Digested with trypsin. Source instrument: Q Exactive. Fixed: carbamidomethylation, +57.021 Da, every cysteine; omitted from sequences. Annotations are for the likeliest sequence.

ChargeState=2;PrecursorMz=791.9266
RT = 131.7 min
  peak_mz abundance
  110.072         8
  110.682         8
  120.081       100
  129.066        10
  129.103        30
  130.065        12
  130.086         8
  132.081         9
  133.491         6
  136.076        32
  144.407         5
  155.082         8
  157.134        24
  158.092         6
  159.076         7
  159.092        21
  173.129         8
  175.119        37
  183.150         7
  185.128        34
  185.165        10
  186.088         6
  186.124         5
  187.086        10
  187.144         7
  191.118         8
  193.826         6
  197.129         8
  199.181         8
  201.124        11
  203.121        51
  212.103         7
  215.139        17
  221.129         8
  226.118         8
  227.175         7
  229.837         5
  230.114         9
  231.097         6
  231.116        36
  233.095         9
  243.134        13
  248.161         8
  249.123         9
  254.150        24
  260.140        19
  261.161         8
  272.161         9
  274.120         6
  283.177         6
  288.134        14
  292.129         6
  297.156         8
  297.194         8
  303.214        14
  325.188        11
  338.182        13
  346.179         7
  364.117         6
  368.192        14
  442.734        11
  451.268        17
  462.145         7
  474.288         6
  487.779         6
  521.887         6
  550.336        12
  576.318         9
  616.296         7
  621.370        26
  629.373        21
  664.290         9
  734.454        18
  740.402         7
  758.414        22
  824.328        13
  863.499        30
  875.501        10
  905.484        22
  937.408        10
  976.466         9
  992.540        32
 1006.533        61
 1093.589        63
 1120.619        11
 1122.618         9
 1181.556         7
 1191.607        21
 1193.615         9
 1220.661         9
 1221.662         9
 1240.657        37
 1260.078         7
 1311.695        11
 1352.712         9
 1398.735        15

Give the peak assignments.
175.119 -> y1 +R | 338.182 -> y2 +Y | 451.268 -> y3 +L | 550.336 -> y4 +V | 621.370 -> y5 +A | 734.454 -> y6 +L | 863.499 -> y7 +E | 992.540 -> y8 +E | 1093.589 -> y9 +T | 1240.657 -> y10 +F | 1311.695 -> y11 +A | 1398.735 -> y12 +S | 185.128 -> b2 +LA | 272.161 -> b3 +S | 158.092 -> y1-NH3 | 254.150 -> b3-H2O | 325.188 -> b4-H2O | 157.134 -> a2 | 212.103 -> int(ASA-H2O) | 230.114 -> int(ASA) | 120.081 -> imm. F | 136.076 -> imm. Y

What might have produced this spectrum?
1) LASAFTEELAVLYR (0.99)

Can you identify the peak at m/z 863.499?
m/z 863.499 = y7; the last 7 residues (ELAVLYR), charge 1+.